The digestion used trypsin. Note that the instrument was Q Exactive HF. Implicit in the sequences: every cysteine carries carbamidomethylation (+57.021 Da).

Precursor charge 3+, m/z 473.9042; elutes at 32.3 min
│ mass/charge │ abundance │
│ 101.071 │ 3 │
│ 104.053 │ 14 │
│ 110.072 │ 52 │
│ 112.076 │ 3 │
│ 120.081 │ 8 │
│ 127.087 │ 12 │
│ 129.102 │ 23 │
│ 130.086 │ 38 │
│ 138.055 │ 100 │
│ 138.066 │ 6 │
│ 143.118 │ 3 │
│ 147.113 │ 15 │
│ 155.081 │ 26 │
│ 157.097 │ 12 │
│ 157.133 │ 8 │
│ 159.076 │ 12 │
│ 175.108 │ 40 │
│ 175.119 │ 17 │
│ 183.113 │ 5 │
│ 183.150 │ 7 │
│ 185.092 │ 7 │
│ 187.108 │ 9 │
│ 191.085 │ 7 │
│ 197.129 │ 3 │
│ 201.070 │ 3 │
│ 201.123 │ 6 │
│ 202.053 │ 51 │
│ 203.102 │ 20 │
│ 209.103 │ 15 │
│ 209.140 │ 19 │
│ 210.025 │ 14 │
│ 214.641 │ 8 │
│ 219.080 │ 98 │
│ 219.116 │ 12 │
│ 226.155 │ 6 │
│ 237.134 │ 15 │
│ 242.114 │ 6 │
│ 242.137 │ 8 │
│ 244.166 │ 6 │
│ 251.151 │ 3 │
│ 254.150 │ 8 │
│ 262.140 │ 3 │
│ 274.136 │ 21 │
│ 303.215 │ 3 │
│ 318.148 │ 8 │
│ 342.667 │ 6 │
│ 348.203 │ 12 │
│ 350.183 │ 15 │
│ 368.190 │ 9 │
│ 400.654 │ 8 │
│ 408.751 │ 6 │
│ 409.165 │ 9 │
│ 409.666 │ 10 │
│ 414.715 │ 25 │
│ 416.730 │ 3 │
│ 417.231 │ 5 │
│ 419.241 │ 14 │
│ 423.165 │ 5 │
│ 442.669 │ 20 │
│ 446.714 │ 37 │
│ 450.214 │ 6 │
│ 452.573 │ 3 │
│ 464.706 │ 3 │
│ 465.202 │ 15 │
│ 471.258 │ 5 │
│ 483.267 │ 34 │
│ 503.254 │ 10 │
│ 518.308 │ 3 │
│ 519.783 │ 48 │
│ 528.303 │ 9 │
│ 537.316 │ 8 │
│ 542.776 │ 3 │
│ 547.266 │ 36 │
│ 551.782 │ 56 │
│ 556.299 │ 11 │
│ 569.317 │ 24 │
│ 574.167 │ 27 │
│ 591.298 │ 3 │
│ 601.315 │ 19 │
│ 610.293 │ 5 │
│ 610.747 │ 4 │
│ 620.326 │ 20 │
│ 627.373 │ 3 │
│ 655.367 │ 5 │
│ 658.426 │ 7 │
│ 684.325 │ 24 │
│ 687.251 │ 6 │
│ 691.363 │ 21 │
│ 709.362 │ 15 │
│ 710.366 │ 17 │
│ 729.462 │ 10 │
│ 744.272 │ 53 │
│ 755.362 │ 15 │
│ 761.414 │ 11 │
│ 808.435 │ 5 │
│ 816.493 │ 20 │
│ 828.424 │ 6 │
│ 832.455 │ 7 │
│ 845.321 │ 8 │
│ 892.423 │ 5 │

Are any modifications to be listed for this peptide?
Yes. Present: oxidation on M2 and oxidation on M12.

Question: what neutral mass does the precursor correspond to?
1418.691 Da, found by subtracting 1.00728 from the m/z and multiplying the difference by 3.

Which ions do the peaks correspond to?
y1 +R = 175.12; y4 +AGM(ox) = 450.21; y5 +P = 547.27; y5++ = 274.14; y6 +H = 684.33; y6++ = 342.67; y7 +A = 755.36; y8 +H = 892.42; y8++ = 446.71; y9++ +L = 503.25; y10++ +P = 551.78; y10+++ = 368.19; y11++ +V = 601.32; b2 +AM(ox) = 219.08; b3 +V = 318.15; y5-CH4SO = 483.27; y5-CH4SO++ = 242.14; y6-CH4SO = 620.33; y7-CH4SO = 691.36; y8-CH4SO = 828.42; y8-CH4SO++ = 414.72; y9-CH4SO++ = 471.26; y10-CH4SO++ = 519.78; y11-CH4SO++ = 569.32; b2-CH4SO = 155.08; b2-H2O = 201.07; b3-CH4SO = 254.15; a2 = 191.09; parent-CH4SO+++ = 452.57; int(PLH) = 348.20; int(PLHA) = 419.24; int(PLHAH) = 556.30; imm(M) = 104.05; imm(H) = 110.07

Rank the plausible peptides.
AM(ox)VPLHAHPAGM(ox)R (99%)